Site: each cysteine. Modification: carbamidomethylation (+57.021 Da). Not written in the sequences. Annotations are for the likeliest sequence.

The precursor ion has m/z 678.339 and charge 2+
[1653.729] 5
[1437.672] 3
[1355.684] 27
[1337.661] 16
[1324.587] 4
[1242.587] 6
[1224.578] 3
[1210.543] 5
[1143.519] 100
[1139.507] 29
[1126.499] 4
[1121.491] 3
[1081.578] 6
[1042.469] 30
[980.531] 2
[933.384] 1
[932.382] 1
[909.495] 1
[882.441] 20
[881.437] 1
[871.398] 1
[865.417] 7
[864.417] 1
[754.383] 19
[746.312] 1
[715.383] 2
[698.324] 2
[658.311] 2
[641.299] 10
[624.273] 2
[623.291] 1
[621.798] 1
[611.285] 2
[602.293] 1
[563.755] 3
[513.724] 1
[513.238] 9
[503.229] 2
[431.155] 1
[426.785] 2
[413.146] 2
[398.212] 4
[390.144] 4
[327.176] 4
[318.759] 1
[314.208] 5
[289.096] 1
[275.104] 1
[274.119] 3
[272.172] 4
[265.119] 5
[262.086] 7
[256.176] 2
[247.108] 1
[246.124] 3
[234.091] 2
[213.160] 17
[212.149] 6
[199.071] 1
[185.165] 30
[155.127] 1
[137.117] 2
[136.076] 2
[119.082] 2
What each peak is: y1 = 155.13, y2 = 212.15, y3 = 327.18, y4 = 398.21, y5 = 513.24, y6 = 641.30, y7 = 754.38, y8 = 882.44, y9 = 1042.47, y10 = 1143.52, y11 = 1242.59, y11^2 = 621.80, b2 = 213.16, b3 = 314.21, b5 = 602.29, b6 = 715.38, y1-H2O = 137.12, y6-H2O = 623.29, y6-NH3 = 624.27, y8-NH3 = 865.42, y10-NH3^2 = 563.76, y11-H2O = 1224.58, a2 = 185.17, TC-CO internal = 234.09, TC internal = 262.09, CQ internal = 289.10, TCQ internal = 390.14, TCQL internal = 503.23
Ranking: {"IVTCQLQDADGK[Label:13C(6)15N(2)]": "99%"}
Mods: a heavy SILAC label on K12 | Chemical formula: C49[13C]6H94N14[15N]2O21S | Calculated monoisotopic mass: 1354.6642 Da | Intensity explained: 67% | Cleavages seen: 11 of 11 | Protein: B-cell receptor CD22 (CD22, P20273) | Protein positions: 216-227 | Taxon: Homo sapiens | Precursor neutral mass: 1354.663 Da

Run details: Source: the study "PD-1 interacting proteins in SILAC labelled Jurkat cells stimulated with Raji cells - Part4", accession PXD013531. The sample derives from Homo sapiens. The proteins were cleaved with trypsin. Instrument of acquisition: Orbitrap Fusion Lumos. Fragments with a clear isotope pattern were recalculated as singly charged ions.